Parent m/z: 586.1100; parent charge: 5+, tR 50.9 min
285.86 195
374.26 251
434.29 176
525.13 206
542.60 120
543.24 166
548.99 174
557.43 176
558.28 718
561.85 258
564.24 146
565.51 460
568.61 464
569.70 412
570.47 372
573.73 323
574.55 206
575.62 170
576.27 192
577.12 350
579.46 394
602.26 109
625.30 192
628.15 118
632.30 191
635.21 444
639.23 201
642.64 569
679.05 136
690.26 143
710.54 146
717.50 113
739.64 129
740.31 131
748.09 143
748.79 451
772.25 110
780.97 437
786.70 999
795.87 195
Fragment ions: 374.26 -> y4, 285.86 -> y6^2, 635.21 -> b5, 642.64 -> b11^2, 748.09 -> b13^2, 748.79 -> b20^3, 786.70 -> b21^3
Best hit: YNNKDVHVSLIPNPSHLEANNPVAVGK
Estimated confidence: high
Other contenders: none
Molecular formula: C129H204N38O40 | Error: +1.3 ppm | Share of listed intensity explained: 28% | Backbone bonds with an ion: 6 of 26 | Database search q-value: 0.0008

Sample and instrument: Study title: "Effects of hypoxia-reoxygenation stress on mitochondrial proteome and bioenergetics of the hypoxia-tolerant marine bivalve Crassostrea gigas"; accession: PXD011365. The sample originates from Magallana gigas. Recorded for this sample: material: gill mitochondria. Protein digestion was performed with trypsin. Fragmented using CID. Fragment tolerance: 0.5 m/z.